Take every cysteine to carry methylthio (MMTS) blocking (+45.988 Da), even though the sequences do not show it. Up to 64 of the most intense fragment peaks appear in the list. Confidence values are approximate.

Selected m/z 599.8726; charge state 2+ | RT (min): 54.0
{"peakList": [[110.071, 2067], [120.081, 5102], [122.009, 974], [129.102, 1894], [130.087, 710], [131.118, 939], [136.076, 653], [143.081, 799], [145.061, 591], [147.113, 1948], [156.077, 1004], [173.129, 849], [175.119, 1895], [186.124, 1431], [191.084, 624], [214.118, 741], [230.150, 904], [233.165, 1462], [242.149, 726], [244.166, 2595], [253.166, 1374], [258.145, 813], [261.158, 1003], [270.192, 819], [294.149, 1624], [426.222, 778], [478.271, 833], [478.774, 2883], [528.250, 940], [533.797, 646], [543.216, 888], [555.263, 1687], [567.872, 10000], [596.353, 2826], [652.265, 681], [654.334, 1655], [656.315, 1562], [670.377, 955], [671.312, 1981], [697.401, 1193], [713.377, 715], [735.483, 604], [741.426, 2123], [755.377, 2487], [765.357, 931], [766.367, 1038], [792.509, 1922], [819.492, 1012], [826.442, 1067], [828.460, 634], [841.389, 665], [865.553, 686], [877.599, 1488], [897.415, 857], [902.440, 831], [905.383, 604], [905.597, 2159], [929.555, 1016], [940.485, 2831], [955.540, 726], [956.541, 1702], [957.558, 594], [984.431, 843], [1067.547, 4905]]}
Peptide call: LRPALLAGIM(ox)K [90%]
Modifications: oxidation on M10; Theoretical neutral mass: 1197.7267 Da; Cleavages seen: 5 of 10; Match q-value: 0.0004; Protein: Glutathione S-transferase kappa 1 (Gstk1, P24473); Precursor neutral mass: 1197.731 Da; Order not fixed by the main ion series: L1-R2, P3-A7
Identified fragments: 567.872: parent-CH4SO 2+ | 905.597: b9 | 147.113: y1 | 792.509: b8 | 129.102: y1-H2O | 294.149: y2 | 877.599: a9 | 253.166: b2-NH3 | 929.555: y9 | 230.150: y2-CH4SO | 270.192: b2 | 130.087: y1-NH3 | 865.553: y9-CH4SO | 735.483: b7
Probable co-eluting peptide: IFNETPINPR/2 at m/z 600.82, with 175.119: y1 | 261.158: b2 | 596.353: y5 | 697.401: y6 | 826.442: y7 | 940.485: y8

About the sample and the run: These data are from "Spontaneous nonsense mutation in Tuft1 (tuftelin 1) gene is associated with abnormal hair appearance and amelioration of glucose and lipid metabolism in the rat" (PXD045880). Origin (species): Rattus norvegicus. Protease used: trypsin. Acquired on Orbitrap Exploris 480 with HCD.